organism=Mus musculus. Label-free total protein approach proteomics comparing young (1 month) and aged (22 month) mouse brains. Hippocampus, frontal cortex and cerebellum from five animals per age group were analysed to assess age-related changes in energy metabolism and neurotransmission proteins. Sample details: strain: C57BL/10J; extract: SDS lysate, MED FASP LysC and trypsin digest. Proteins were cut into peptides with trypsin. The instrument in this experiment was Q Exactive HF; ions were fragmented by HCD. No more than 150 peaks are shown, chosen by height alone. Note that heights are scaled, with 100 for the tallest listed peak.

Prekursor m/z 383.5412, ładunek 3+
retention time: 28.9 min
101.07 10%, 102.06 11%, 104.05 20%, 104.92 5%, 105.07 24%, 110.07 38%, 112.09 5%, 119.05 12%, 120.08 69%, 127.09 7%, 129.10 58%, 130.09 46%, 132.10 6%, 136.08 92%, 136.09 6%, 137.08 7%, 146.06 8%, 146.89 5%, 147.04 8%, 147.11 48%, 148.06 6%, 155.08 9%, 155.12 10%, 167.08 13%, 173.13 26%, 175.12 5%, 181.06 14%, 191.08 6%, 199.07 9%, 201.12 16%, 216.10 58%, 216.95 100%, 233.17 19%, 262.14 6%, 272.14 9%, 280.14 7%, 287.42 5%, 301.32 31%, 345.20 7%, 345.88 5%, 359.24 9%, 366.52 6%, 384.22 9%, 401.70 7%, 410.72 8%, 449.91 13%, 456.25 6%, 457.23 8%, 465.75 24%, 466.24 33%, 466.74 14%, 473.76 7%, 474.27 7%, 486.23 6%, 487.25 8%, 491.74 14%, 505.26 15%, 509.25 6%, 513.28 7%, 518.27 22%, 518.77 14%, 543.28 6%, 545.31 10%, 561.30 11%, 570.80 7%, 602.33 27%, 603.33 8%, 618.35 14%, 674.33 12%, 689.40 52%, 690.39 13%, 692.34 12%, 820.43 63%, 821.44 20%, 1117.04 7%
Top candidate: LSQMSARLDK (0.99)
Modifications: none
Calculated monoisotopic mass: 1147.6019 Da
Precursor error: -0.1 ppm
Intensity explained: 37%
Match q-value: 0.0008
Source protein: Protein FAM81A (Fam81a, Q3UXZ6)
Neutral mass: 1147.602 Da
Residues the ladder does not order: S5-L8
Interpreted peaks:
y1 147.11
y2 262.14
y6 689.40
y6²⁺ 345.20
y7 820.43
y7²⁺ 410.72
y9²⁺ 518.27
b2 201.12
y1-H2O 129.10
y1-NH3 130.09
y8-H2O²⁺ 465.75
y8-NH3²⁺ 466.24
a2 173.13
imm. Q 101.07
imm. M 104.05
imm. R-NH3 112.09
y8-NH3²⁺ 13C 466.74
y9²⁺ 13C 518.77
y6 13C 690.39
y7 13C 821.44